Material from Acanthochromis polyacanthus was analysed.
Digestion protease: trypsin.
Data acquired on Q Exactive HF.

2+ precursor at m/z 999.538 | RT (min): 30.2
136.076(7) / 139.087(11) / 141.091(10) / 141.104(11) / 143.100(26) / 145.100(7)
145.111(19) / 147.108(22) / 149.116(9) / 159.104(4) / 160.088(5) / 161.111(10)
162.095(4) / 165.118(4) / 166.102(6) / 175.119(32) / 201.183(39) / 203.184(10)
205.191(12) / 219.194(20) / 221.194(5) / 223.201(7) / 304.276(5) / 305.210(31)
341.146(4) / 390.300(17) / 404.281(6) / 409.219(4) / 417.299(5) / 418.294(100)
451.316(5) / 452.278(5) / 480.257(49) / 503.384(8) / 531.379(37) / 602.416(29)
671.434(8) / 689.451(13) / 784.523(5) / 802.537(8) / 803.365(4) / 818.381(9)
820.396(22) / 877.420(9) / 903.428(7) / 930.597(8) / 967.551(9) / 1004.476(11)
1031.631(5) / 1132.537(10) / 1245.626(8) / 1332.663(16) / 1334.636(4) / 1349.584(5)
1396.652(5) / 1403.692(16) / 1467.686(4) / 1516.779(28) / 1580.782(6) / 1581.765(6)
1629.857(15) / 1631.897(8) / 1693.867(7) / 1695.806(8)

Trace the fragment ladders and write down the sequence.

At charge 2+, a precursor m/z of 999.538 gives a neutral mass of 1997.061 Da.

y ladder, read from the C-terminal end, beginning with water plus a proton (19.018):
y1 175.119: +156.101 = R
y3 409.219: +234.100 = possibly A + Y, or F + S, or H + P
y4 480.257: +71.038 = A
y? 820.396: +340.139 = unidentified residues
y? 1396.652: +576.256 = unidentified residues
y? 1467.686: +71.034 = A
y? 1580.782: +113.096 = L/I
Spacing between the final y ion and MH+: 417.29 = L/I with the terminal +304.21

Series: b; read from: N-terminus; start: a proton (1.007):
b1 418.294: +417.287 = L/I with the terminal +304.21
b2 531.379: +113.085 = L/I
b3 602.416: +71.037 = A
b4 689.451: +87.035 = S
b5 802.537: +113.086 = L/I
b6 930.597: +128.060 = Q
b7 1031.631: +101.034 = T

Across the two ladders, b 1031.631 to the complement of y 820.396: 147.05 = M(+15.99)

That gives [iTRAQ8plex]-LLASLQTM[Oxidation](340.139 Da)A(234.100 Da)R; these steps do not settle the rest. L stands for leucine or isoleucine, which have the same mass.

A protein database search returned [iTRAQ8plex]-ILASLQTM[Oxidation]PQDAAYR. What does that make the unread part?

- PQD: calculated 340.138, observed 340.139
- AY: calculated 234.100, observed 234.100
Whole peptide: calculated 1997.056 Da, measured 1997.061.

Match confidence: 0.99
Fragment matches: imm. Y (136.076), y1+ (175.119), whole tag (305.210), PQD internal (341.146), a1+ (390.300), y3+ (409.219), b1+ (418.294), y4+ (480.257), a2+ (503.384), b2+ (531.379), b3+ (602.416), b4-H2O+ (671.434), b4+ (689.451), b5-H2O+ (784.523), b5+ (802.537), y7-NH3+ (803.365), y7+ (820.396), y8-CH4SO+ (903.428), b6+ (930.597), y9-CH4SO+ (1004.476), b7+ (1031.631), y10-CH4SO+ (1132.537), y11-CH4SO+ (1245.626), y12-CH4SO+ (1332.663), y12+ (1396.652), y13-CH4SO+ (1403.692), y13+ (1467.686), y14-CH4SO+ (1516.779), y14+ (1580.782)